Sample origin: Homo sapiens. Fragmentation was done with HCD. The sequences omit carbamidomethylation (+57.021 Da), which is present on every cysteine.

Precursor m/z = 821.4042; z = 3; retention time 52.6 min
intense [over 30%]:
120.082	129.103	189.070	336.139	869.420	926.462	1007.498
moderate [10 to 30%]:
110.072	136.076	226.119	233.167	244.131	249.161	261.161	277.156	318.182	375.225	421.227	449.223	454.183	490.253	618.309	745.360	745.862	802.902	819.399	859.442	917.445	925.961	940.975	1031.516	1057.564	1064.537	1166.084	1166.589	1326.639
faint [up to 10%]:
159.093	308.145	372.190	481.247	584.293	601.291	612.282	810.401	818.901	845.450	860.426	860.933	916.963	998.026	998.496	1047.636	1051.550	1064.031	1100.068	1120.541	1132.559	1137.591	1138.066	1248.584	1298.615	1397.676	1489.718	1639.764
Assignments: 375.225 y3 +KID; 490.253 y4 +D; 618.309 y5 +Q; 845.450 y7 +QV; 1031.516 y8 +W; 1132.559 y9 +T; 1326.639 y11 +GH; 1489.718 y12 +Y; 745.360 y12^2; 818.901 y13^2 +F; 869.420 y14^2 +T; 925.961 y15^2 +L; 1007.498 y16^2 +Y; 1064.031 y17^2 +L; 1166.084 y19^2 +GF; 189.070 b2 +MG; 336.139 b3 +F; 449.223 b4 +L; 612.282 b5 +Y; 601.291 y5-NH3; 860.426 y14-H2O^2; 916.963 y15-H2O^2; 917.445 y15-NH3^2; 998.496 y16-H2O^2; 308.145 a3; 421.227 a4; 584.293 a5; 233.167 internal-FL-CO; 244.131 internal-DK; 249.161 internal-LY-CO; 261.161 internal-FL; 277.156 internal-LY; 318.182 internal-GFL; 372.190 internal-QDK; 481.247 internal-GFLY; 110.072 Imm-H; 120.082 Imm-F; 136.076 Imm-Y; 159.093 Imm-W; 745.862 y12^2 M+1; 860.933 y14-H2O^2 M+1; 926.462 y15^2 M+1; 1166.589 y19^2 M+1
Candidate peptides:
- MGFLYLTFYGHTWQVQDKID (very high)
Molecular formula: C117H164N26O31S
Theoretical neutral mass: 2461.1777 Da
Error: +5.3 ppm
Intensity explained: 77%
Protein match: Gamma-butyrobetaine dioxygenase (BBOX1, O75936)
Residues: 169-188
Taxon: Homo sapiens
Neutral mass: 2461.191 Da
Stretches of unproven order: G10-H11, Q14-V15, K18-D20